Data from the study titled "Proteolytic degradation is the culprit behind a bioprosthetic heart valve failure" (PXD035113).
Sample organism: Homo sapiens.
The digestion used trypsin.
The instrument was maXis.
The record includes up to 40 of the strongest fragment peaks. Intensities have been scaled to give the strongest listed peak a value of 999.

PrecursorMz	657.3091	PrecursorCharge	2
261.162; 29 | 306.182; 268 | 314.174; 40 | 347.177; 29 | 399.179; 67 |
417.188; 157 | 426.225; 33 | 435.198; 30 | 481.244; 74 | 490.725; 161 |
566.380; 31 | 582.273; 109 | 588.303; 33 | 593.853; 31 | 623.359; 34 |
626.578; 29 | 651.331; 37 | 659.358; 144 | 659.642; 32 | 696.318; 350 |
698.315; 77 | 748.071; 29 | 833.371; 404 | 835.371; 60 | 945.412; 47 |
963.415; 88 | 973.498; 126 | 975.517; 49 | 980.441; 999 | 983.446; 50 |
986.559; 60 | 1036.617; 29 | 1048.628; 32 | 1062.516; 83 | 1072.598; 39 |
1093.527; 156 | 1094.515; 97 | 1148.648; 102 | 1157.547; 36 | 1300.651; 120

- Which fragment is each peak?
  435.198  y3
582.273  y4
696.318  y5
833.371  y6
417.188  y6(2+)
980.441  y7
490.725  y7(2+)
1093.527  y8
481.244  b3
963.415  y7-NH3
306.182  a2
261.162  int IF
399.179  int FHN

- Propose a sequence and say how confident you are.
  (cam)-YIFHNFMER
Confidence in the match: probable, 85%

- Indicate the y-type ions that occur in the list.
  y3, y4, y5, y6, y7 and y8.

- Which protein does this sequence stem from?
  Inter-alpha-trypsin inhibitor heavy chain H4 (ITIH4, Q14624), residues 538 to 546.